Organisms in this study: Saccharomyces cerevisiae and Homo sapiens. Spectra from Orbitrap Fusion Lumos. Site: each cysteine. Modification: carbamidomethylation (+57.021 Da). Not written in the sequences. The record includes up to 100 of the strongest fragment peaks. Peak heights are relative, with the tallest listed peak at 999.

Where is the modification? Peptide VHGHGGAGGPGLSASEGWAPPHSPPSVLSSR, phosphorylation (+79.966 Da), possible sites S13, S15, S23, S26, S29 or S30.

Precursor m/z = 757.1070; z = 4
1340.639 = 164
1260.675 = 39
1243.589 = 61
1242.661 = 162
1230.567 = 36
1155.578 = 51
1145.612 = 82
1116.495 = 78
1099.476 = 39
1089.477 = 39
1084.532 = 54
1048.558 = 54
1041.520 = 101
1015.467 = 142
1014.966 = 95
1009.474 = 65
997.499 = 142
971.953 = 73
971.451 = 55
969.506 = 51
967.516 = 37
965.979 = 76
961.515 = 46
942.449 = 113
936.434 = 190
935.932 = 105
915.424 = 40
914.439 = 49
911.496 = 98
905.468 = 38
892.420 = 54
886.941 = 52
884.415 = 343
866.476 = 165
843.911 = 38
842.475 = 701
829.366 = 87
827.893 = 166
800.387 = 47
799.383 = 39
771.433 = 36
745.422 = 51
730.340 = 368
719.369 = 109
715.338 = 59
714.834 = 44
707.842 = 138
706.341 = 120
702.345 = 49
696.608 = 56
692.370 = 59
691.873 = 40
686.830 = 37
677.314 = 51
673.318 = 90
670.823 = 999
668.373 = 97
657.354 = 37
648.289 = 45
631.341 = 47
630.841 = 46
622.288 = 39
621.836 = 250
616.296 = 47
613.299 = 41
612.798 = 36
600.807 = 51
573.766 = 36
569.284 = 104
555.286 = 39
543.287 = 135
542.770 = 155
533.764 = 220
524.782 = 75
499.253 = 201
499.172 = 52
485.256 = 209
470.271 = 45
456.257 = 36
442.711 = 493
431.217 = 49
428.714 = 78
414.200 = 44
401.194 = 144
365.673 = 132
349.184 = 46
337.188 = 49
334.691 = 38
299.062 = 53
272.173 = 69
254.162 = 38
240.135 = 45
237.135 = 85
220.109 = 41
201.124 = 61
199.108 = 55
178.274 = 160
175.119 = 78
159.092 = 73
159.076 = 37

It is on S23, making the peptide VHGHGGAGGPGLSASEGWAPPHS(+79.97)PPSVLSSR. What is seen for y7 at 745.422 and y8 at 842.475 fits S23 and does not fit S26. Take y3 at 349.184, y7 at 745.422 and y8 at 842.475: this evidence fits S23 and not S29. y3 at 349.184, y7 at 745.422 and y8 at 842.475 will fit S23 but will not fit S30.

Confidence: 99%
Ions assigned: 159.076: SA internal | 159.092: imm(W) | 175.119: y1 | 201.124: LS internal | 237.135: b2 | 349.184: y3 | 365.673: b9²⁺ | 414.200: b10²⁺ | 431.217: b4 | 442.711: b11²⁺ | 456.257: y9-H3PO4²⁺ | 499.172: PPHS(+79.97) internal | 499.253: b12²⁺ | 524.782: y10-H3PO4²⁺ | 533.764: b13-H2O²⁺ | 542.770: b13²⁺ | 569.284: b14-H2O²⁺ | 573.766: y10²⁺ | 612.798: b15-H2O²⁺ | 613.299: b15-H2O²⁺ 13C | 616.296: b7 | 621.836: y12-H3PO4²⁺ | 631.341: y6-NH3 | 657.354: y13-H3PO4²⁺ | 670.823: y12²⁺ | 673.318: b8 | 677.314: b16-H2O²⁺ | 702.345: a9 | 706.341: y13²⁺ | 714.834: b17²⁺ | 715.338: b17²⁺ 13C | 730.340: b9 | 745.422: y7 | 799.383: y14²⁺ | 827.893: y15²⁺ | 842.475: y8 | 884.415: b11 | 886.941: y17-H3PO4²⁺ | 892.420: y16²⁺ | 911.496: y9-H3PO4 | 935.932: y17²⁺ | 936.434: y17²⁺ 13C | 965.979: y19-H3PO4²⁺ | 969.506: a12 | 971.451: y18²⁺ | 971.953: y18²⁺ 13C | 997.499: b12 | 1009.474: y9 | 1014.966: y19²⁺ | 1015.467: y19²⁺ 13C | 1048.558: y10-H3PO4 | 1084.532: b13 | 1145.612: y11-H3PO4 | 1155.578: b14 | 1242.661: y12-H3PO4 | 1243.589: y11 | 1340.639: y12